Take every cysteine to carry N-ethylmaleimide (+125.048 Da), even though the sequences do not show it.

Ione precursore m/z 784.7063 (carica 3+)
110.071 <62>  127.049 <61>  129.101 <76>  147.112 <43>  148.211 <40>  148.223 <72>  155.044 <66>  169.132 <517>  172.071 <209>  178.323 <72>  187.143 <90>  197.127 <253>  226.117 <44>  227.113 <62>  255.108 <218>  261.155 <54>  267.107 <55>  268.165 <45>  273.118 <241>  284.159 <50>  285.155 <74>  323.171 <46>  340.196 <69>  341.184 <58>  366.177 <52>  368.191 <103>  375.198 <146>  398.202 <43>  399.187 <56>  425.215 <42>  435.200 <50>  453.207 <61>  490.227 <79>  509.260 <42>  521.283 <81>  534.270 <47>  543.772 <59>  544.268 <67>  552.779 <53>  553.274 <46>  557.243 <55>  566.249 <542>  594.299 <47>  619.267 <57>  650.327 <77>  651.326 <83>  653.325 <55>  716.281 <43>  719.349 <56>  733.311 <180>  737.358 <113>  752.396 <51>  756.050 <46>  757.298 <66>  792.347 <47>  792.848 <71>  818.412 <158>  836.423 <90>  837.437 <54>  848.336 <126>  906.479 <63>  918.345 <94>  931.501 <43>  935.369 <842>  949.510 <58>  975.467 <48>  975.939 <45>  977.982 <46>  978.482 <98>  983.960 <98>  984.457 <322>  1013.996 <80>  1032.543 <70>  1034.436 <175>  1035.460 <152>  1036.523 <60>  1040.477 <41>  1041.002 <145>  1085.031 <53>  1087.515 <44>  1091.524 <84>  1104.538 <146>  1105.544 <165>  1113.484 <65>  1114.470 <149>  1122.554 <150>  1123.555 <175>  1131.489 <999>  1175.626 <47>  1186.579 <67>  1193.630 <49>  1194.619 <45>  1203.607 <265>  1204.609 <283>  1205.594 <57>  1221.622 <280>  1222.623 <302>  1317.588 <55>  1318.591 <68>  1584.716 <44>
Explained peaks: {"147.11": "y1 +K", "261.16": "y2 +N", "375.20": "y3 +N", "490.23": "y4 +D", "619.27": "y5 +E", "733.31": "y6 +N", "848.34": "y7 +D", "935.37": "y8 +S", "1034.44": "y9 +V", "1131.49": "y10 +P", "566.25": "y10 2+", "1317.59": "y12 +SV", "792.35": "y14 2+ +HE", "983.96": "y18 2+", "172.07": "b2 +GN", "273.12": "b3 +T", "906.48": "b9", "1122.55": "b11 +ES", "1221.62": "b12 +V", "129.10": "y1-H2O", "716.28": "y6-NH3", "918.35": "y8-NH3", "1113.48": "y10-H2O", "1114.47": "y10-NH3", "557.24": "y10-H2O 2+", "155.04": "b2-NH3", "255.11": "b3-H2O", "368.19": "b4-H2O", "425.22": "b5-H2O", "653.33": "b7-NH3", "752.40": "b8-NH3", "509.26": "b10-H2O 2+", "1104.54": "b11-H2O", "552.78": "b11-H2O 2+", "1203.61": "b12-H2O", "651.33": "b13-NH3 2+", "1193.63": "a12", "169.13": "int. VP-CO", "197.13": "int. VP", "267.11": "int. HE", "284.16": "int. SVP", "285.16": "int. IGN", "366.18": "int. VHE", "399.19": "int. PVSD", "453.21": "int. VHES", "110.07": "immonium H", "792.85": "y14 2+ isotope", "1105.54": "b11-H2O isotope", "1123.56": "b11 isotope", "1204.61": "b12-H2O isotope", "1222.62": "b12 isotope", "1318.59": "y12 isotope"}
Leading candidate: GNTIGNIVHESVPVSDNEDNNK (prob. 99%)
Formula: C96H154N30O39 | Error: -0.8 ppm | Share of listed intensity explained: 71% | Bond coverage: 17 of 21 | Measured neutral mass: 2351.097 Da

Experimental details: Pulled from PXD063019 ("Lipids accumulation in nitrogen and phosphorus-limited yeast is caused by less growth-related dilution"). Species in the dataset: Yarrowia lipolytica and Rhodotorula toruloides. Sample details: strain: IFO0880; material: cells; method: label-free data-dependent acquisition, Orbitrap Fusion Lumos. Proteins were cut into peptides with trypsin. Fragmented by HCD.